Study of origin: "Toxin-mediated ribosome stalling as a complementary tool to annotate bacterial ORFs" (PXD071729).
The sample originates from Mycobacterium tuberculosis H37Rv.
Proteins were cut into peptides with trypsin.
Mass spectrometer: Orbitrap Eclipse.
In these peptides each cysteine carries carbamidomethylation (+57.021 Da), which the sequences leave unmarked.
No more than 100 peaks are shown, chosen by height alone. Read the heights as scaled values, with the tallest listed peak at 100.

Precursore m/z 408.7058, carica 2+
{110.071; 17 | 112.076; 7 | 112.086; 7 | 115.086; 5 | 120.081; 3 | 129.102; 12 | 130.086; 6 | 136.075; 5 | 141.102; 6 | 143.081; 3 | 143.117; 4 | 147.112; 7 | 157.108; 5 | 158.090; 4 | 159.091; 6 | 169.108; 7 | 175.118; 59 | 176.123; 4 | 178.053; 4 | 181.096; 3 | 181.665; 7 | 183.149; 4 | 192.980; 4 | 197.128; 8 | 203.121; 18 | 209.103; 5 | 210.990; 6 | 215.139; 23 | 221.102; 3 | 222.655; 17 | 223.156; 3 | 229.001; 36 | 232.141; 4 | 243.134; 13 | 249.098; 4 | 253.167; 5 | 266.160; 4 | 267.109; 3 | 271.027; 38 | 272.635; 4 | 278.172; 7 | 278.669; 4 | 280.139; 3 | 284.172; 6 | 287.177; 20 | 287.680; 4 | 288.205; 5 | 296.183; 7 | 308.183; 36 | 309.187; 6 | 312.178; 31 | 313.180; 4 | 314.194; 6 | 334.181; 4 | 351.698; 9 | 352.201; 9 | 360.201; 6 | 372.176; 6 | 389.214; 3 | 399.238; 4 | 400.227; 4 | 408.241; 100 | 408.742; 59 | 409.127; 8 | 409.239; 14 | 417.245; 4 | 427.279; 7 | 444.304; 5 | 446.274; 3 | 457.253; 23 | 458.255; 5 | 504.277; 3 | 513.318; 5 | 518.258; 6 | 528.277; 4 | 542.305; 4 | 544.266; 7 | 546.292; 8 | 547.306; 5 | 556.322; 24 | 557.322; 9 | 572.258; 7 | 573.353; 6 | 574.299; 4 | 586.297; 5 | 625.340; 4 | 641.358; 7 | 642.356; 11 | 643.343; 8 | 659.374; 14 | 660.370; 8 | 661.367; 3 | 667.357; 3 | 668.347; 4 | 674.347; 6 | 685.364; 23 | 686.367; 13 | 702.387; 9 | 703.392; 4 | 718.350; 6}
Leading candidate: MVEPGAGR, 0.99
PTMs: none
Molecular formula: C33H57N11O11S
Calculated monoisotopic mass: 815.3960 Da
Mass error: +1.3 ppm
Matched intensity: 19%
Bond coverage: 6 of 7
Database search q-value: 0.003
From protein: Possible dioxygenase (Rv3161c, O53311)
Residues: 102-109
Organism: Mycobacterium tuberculosis
Precursor neutral mass: 815.397 Da
Cleavage: one end was not made by the enzyme
Stretches of unproven order: G5-A6
Matched peaks:
175.118	y1
232.141	y2
360.201	y4
457.253	y5
586.297	y6
685.364	y7
157.108	y1-H2O
158.090	y1-NH3
667.357	y7-H2O
668.347	y7-NH3
334.181	y7-H2O^2+
203.121	a2
112.086	imm(R-NH3)
176.123	y1 isotope
458.255	y5 isotope
686.367	y7 isotope